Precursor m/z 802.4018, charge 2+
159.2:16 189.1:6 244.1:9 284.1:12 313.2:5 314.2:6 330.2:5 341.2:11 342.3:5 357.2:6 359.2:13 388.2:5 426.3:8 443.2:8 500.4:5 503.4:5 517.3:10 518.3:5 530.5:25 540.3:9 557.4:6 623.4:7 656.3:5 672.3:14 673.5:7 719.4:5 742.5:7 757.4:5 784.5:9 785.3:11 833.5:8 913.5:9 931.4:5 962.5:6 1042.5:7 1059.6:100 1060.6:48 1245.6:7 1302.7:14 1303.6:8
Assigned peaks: 159.2: imm(W), 189.1: b2, 284.1: b3-H2O, 341.2: b4-H2O, 359.2: b4, 388.2: y3, 503.4: y4, 517.3: a5, 530.5: y9^2, 623.4: y10^2, 719.4: y6, 833.5: y7, 962.5: y8, 1042.5: y9-NH3, 1059.6: y9, 1060.6: y9 isotope, 1245.6: y10, 1302.7: y11, 1303.6: y11 isotope
Peptide call: STLGWPENSEDLKK [0.99]
Modified residues: none; Elemental formula: C70H110N18O25; Monoisotopic mass: 1602.7890 Da; Precursor error: +0.1 ppm; Share of listed intensity explained: 68%; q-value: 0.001; Peptide ends: one end was not made by the enzyme; Order not fixed by the main ion series: S1-T2, S9-E10, L12-K14

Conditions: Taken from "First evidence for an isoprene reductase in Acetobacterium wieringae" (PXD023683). The sample: organism: enrichment culture (Acetobacterium wieringae and Comamonas sp.); material: cells; medium: H2/bicarbonate minimal medium; treatment: no isoprene; time: 10 days. Enzyme used for proteolysis: trypsin. The mass spectrometer used was Orbitrap Fusion Lumos, with HCD as the fragmentation method. Fragments were measured at unit resolution, so match them within 0.5 m/z.